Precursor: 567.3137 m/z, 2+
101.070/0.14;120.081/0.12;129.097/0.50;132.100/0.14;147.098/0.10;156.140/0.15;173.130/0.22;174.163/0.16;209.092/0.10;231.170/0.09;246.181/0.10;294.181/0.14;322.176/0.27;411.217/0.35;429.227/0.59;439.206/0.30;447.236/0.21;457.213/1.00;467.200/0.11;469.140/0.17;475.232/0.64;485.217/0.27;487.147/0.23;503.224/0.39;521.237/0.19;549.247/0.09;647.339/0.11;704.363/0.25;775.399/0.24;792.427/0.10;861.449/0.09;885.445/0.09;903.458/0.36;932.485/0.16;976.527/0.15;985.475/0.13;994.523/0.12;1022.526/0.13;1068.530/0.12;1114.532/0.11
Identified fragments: 101.07 imm. Q, 120.08 imm. F, 132.10 y(1), 231.17 y(2), 647.34 b(5), 704.36 b(6), 775.40 b(7), 885.45 b(8)-H2O, 903.46 b(8)
Sequences that fit:
1. KFEEIGAQVL (0.99)
Modifications: none; Molecular formula: C52H84N12O16; Precursor mass error: +0.0 ppm; Share of listed intensity explained: 17%; Bonds covered: 5 of 9; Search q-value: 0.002; Peptide ends: one end was not made by the enzyme; Residues the ladder does not order: K1-I5

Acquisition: The enzyme used for digestion was trypsin.